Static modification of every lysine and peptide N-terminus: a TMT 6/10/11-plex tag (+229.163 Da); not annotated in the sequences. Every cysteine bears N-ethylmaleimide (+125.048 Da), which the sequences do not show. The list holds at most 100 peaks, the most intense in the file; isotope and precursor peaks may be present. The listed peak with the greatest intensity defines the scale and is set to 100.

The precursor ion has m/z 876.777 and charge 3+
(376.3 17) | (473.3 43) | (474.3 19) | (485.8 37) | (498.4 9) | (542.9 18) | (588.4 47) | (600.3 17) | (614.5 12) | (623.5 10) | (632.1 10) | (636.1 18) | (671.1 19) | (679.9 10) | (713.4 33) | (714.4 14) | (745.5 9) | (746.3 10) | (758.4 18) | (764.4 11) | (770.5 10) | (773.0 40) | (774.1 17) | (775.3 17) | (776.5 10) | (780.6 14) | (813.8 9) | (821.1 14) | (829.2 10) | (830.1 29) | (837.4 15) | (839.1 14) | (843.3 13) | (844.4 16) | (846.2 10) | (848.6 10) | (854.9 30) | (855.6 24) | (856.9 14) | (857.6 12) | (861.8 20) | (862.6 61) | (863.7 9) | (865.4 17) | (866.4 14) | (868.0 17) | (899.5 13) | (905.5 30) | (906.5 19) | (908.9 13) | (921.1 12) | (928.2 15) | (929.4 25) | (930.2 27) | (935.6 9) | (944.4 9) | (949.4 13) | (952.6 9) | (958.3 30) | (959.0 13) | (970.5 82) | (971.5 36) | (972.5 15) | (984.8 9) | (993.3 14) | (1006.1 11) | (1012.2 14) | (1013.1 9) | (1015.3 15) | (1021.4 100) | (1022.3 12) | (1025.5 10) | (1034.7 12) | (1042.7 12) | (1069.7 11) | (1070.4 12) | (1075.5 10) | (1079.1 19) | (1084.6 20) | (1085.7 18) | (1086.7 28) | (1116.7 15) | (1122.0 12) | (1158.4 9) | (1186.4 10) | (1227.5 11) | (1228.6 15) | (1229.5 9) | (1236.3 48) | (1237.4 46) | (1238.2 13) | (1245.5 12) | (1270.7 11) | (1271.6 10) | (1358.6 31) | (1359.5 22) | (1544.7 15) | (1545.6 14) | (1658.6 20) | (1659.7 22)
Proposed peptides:
  CVGVGESDGSIWNPDGIDPK - near certain
Mods: only the fixed ones
Calculated monoisotopic mass: 2627.2943 Da
Backbone bonds with an ion: 12 of 19
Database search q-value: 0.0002
Protein: Glutamate dehydrogenase 1, mitochondrial (Glud1, P26443)
Organism: Mus musculus
Order not fixed by the main ion series: C1-V4, S7-G9, P14-D15, G16-I17
Peak annotations: 376.3 [y1], 473.3 [y2], 474.3 [y2 13C], 485.8 [y7++], 542.9 [y8++], 588.4 [y3], 623.5 [b10++], 679.9 [b11++], 713.4 [b4], 714.4 [b4 13C], 758.4 [y5], 770.5 [b5], 773.0 [b12++], 821.1 [b13-H2O++], 830.1 [b13++], 865.4 [y14++], 899.5 [b6], 930.2 [y15++], 952.6 [y7-H2O], 958.3 [y16++], 970.5 [y7], 971.5 [y7 13C], 1021.4 [b17++], 1084.6 [y8], 1085.7 [y8 13C], 1158.4 [b9], 1227.5 [b10-H2O], 1245.5 [b10], 1270.7 [y9], 1271.6 [y9 13C], 1358.6 [b11], 1359.5 [b11 13C], 1544.7 [b12], 1545.6 [b12 13C]

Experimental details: The sample derives from Mus musculus. Digestion of the proteins employed trypsin. MS2 spectra: CID, acquired on LTQ Orbitrap Velos. Fragment masses are of low resolution, good to about 0.5 m/z.